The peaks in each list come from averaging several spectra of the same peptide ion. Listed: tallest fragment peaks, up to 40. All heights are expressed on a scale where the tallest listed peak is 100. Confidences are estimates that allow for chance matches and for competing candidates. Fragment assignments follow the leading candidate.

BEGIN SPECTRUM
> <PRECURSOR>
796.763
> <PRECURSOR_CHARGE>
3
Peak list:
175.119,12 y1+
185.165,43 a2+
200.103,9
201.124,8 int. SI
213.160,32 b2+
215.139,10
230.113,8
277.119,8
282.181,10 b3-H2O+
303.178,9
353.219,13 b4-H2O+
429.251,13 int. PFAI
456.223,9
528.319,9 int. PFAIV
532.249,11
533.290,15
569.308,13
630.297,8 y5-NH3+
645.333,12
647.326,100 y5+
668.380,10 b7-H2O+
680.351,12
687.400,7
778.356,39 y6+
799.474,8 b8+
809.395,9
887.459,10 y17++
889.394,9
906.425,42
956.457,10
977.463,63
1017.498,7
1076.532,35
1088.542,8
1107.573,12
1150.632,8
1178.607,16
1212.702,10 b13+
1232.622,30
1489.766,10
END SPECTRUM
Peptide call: IVSAPFAIVGSIGVVAQ[+0.9840]MPNFNR
Chance of being right: 0.90
Close rivals: n/a
Calculated mass: 2387.2671 Da
Cleavages seen: 7 of 22
Taxon: Escherichia coli
Residues whose order the peaks leave open: I1-V2, S3-F6, A7-I8, V9-G13, V14-Q17, P19-N22

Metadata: Sample organism: Escherichia coli. Fragmentation technique: HCD.